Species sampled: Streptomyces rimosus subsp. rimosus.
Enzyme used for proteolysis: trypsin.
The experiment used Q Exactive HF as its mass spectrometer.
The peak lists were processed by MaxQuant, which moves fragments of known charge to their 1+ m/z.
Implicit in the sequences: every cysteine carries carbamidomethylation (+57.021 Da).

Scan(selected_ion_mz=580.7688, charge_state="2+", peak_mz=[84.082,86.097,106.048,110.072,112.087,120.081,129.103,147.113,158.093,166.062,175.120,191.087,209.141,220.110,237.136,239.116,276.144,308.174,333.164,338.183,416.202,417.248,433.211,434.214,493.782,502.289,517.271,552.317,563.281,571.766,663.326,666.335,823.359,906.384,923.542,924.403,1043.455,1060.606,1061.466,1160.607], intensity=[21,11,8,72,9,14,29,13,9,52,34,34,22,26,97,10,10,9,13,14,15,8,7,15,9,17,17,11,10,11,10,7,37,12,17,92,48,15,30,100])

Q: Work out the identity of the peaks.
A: y1 = 175.120, y6 = 663.326, y7 = 823.359, y8 = 924.403, y9 = 1061.466, b2 = 237.136, b3 = 338.183, y1-NH3 = 158.093, y9-H2O = 1043.455, a2 = 209.141, parent-H2O²⁺ = 571.766, internal HT = 239.116, imm(H) = 110.072, imm(R-NH3) = 112.087

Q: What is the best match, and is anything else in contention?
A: VHTCGVCATR
Match confidence: almost certain, 99%

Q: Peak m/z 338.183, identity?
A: m/z 338.183 is due to b3, that is, the first 3 residues (VHT), charge 1+.

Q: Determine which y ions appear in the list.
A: y1, y6, y7, y8 and y9.